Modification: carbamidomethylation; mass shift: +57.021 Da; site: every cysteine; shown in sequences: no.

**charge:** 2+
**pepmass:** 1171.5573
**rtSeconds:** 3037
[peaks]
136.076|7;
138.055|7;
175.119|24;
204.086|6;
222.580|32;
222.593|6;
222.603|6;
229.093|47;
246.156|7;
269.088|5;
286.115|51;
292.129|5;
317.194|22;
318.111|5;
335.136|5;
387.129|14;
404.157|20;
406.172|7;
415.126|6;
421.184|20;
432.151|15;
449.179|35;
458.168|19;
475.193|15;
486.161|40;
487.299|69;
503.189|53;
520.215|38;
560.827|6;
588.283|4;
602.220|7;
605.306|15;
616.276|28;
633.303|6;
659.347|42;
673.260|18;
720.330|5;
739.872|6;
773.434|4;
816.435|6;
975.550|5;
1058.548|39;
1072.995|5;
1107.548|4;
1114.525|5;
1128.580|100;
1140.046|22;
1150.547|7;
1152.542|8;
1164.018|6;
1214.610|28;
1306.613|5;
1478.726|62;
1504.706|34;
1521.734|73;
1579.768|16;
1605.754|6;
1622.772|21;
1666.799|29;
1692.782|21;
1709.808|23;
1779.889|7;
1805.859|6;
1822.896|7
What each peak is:
imm Y: 136.076
y1: 175.119
b2: 229.093
y2: 246.156
b3-NH3: 269.088
b3: 286.115
internal GYA: 292.129
y3: 317.194
internal NGY: 335.136
internal NGYA: 406.172
a4: 421.184
b4-NH3: 432.151
b4: 449.179
y5: 487.299
b5-NH3: 503.189
b5: 520.215
a6: 605.306
b6-NH3: 616.276
b6: 633.303
y7: 659.347
b7: 720.330
y10: 1107.548
y21²⁺: 1114.525
y12-NH3: 1306.613
y14-NH3: 1504.706
y14: 1521.734
y15-NH3: 1605.754
y15: 1622.772
y16-NH3: 1692.782
y16: 1709.808
y17-NH3: 1805.859
y17: 1822.896
Leading candidate: NNGYAISTPTSEQ[Deamidated]YRGDGIAAR
Estimated confidence: high, 85%
Lower-ranked matches: NNGYAISTPTSEQYR[Deamidated]GDGIAAR, very low, 10%
Molecular formula: C98H152N30O37 | Calculated mass: 2341.0935 Da | Explained intensity: 56% | Source protein: 2-oxoisovalerate dehydrogenase subunit alpha, mitochondrial (BCKDHA, P12694) | Species: Homo sapiens | Neutral mass: 2341.100 Da | Residues whose order the peaks leave open: P9-E12, Q13-R15, G16-D17, G18-I19

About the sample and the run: Source organism: Homo sapiens. Recorded for this sample: material: bladder tissue; method: LC-MS/MS, Q Exactive HF. Protease: trypsin. Peptide fragmentation: HCD.